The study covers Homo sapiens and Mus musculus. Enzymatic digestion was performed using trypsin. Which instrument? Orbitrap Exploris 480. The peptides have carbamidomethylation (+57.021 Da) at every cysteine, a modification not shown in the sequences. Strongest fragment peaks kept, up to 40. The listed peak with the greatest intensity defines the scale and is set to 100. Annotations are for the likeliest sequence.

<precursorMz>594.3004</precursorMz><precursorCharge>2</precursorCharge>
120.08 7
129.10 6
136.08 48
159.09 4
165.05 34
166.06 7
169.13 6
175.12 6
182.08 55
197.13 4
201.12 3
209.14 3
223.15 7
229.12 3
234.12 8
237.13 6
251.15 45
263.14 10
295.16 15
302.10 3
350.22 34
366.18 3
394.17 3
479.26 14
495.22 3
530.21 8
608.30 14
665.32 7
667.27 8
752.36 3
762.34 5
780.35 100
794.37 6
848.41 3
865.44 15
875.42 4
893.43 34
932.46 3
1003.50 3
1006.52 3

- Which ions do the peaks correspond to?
  y1 = 182.08, y2 = 295.16, b2 = 251.15, b3 = 350.22, b4 = 479.26, b5 = 608.30, b6 = 665.32, b7 = 780.35, b8 = 893.43, b9 = 1006.52, b7-H2O = 762.34, b8-H2O = 875.42, a2 = 223.15, a7 = 752.36, a8 = 865.44, internal VE-CO = 201.12, internal HV-CO = 209.14, internal VE = 229.12, internal HV = 237.13, internal EGD = 302.10, internal HVE = 366.18, internal HVEE = 495.22, immonium Y = 136.08

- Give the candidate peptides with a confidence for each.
  LHVEEGDILY (0.99)

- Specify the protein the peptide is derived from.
  Volume-regulated anion channel subunit LRRC8C (LRRC8C, Q8TDW0, Homo sapiens), residues 250 to 259; the same sequence is also encoded elsewhere (other genes: 1).

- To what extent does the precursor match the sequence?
  m/z (calc) = 594.3008; error = -0.6 ppm.